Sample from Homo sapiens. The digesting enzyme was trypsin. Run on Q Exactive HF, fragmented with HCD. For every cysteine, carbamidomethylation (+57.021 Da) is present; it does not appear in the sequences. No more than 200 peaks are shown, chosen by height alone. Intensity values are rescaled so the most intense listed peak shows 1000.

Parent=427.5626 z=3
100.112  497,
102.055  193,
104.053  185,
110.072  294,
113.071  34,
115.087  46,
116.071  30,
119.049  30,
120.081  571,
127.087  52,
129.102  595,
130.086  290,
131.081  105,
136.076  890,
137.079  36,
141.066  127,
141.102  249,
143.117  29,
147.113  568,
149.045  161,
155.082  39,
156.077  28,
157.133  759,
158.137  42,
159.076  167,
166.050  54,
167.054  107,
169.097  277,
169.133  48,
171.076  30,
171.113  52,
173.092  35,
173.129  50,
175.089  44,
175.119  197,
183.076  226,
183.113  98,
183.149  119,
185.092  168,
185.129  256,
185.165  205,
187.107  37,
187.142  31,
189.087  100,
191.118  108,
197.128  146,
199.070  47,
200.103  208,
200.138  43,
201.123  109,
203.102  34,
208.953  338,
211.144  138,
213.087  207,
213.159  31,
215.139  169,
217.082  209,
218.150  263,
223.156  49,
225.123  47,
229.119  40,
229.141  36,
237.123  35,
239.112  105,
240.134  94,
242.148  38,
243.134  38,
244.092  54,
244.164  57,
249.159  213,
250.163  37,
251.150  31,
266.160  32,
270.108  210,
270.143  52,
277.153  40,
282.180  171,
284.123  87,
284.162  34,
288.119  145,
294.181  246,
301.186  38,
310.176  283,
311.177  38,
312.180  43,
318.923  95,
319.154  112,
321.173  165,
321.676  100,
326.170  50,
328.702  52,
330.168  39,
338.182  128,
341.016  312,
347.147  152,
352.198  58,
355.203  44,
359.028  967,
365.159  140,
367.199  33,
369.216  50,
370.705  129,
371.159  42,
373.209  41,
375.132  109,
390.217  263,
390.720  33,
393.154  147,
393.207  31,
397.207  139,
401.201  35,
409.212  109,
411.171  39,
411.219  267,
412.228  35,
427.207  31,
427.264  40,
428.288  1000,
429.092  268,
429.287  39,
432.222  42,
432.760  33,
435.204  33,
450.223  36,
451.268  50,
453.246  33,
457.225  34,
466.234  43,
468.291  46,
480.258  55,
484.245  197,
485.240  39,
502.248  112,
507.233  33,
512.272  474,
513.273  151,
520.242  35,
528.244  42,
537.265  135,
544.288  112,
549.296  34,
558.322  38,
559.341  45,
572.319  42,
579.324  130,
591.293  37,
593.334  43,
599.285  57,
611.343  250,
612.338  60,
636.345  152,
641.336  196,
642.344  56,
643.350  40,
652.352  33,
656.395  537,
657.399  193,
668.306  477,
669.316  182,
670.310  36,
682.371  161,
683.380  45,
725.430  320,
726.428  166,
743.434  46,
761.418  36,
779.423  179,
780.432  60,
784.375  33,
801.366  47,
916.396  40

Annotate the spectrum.
y1 147.113, y2 310.176, y3 411.219, y4 512.272, y5 611.343, y6 682.371, y7 779.423, y7(2+) 390.217, b2 159.076, b3 288.119, b4 401.201, b5 502.248, y1-H2O 129.102, y1-NH3 130.086, y3-H2O 393.207, y5-H2O 593.334, y7-H2O 761.418, y8-NH3(2+) 432.222, b2-H2O 141.066, b3-H2O 270.108, b5-H2O 484.245, a2 131.081, a4 373.209, int. TPA 270.143, int. SEL 330.168, int. TPAV 369.216, immonium E 102.055, immonium Y 136.076, immonium Y iso1 137.079, y2 iso1 311.177, y7(2+) iso1 390.720, y4 iso1 513.273, y6 iso1 683.380, y7 iso1 780.432

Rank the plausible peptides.
ASELTPAVTTYK [99%]